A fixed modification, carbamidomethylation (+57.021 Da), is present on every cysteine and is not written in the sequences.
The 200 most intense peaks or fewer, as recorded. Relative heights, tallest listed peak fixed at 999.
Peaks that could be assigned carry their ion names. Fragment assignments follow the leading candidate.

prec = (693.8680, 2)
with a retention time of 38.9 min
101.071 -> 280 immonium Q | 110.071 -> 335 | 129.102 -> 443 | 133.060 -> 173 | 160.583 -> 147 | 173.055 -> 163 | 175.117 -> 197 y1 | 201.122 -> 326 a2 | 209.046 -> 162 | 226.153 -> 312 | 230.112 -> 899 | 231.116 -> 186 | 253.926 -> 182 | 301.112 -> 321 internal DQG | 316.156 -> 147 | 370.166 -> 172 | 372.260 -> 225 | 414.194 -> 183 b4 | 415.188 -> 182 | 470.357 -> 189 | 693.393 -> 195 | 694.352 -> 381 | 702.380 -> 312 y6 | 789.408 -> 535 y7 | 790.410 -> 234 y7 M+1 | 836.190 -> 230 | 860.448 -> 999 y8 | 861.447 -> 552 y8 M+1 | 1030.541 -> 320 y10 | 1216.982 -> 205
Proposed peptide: IDQGIASGQLTQR 90%
Chemical formula: C57H99N19O21
Monoisotopic mass: 1385.7263 Da
Bond coverage: 6 of 12
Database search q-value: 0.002
Source protein: Uncharacterized protein (NITMOv2_1027, A0A0K2G931)
Organism: Nitrospira moscoviensis
Precursor neutral mass: 1385.721 Da
Order not shown by the fragments: I1-Q3, G8-Q12

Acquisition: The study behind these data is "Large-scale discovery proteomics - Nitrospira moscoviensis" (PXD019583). Organism of origin: Nitrospira moscoviensis. Sample details: run type: fraction series; strain: M-1; genome: NZ_CP011801.1; material: cells; medium: NOB mineral salts medium with nitrite; setting: membrane bioreactor, steady state; extract: soluble protein fraction, high pH reversed-phase fractionated; fraction: high pH fraction 4. The proteins had been digested by trypsin. Mass spectrometer used: Q Exactive.